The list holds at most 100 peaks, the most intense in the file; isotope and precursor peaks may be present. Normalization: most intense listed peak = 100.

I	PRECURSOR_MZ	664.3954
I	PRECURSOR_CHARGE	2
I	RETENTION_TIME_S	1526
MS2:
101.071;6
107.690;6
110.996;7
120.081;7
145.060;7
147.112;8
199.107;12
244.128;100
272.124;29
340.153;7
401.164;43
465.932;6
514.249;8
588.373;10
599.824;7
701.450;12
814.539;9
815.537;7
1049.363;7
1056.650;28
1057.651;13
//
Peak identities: y(1) (147.112), y(5) (588.373), y(6) (701.450), y(7) (814.539), y(9) (1056.650), b(2) (272.124), b(3) (401.164), b(4) (514.249), a(1) (145.060), a(2) (244.128), y(7) M+1 (815.537), y(9) M+1 (1057.651)
Suggested sequence: (+57.02)-DVEILLTNLLK 55% / D(+57.02)VEILLTNLLK 20%
The site of the modification is ambiguous.

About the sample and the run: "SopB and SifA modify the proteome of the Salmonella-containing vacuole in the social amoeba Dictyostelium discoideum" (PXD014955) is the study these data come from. The study covers Dictyostelium discoideum and Salmonella enterica subsp. enterica serovar Typhimurium str. 14028S. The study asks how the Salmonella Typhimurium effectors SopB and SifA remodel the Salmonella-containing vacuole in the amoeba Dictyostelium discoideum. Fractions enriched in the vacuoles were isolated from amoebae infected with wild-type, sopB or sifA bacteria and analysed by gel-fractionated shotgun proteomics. Recorded for this sample: fraction: gel slice 3. The digest was prepared with trypsin. Instrument used: Q Exactive. Fragmentation used: HCD.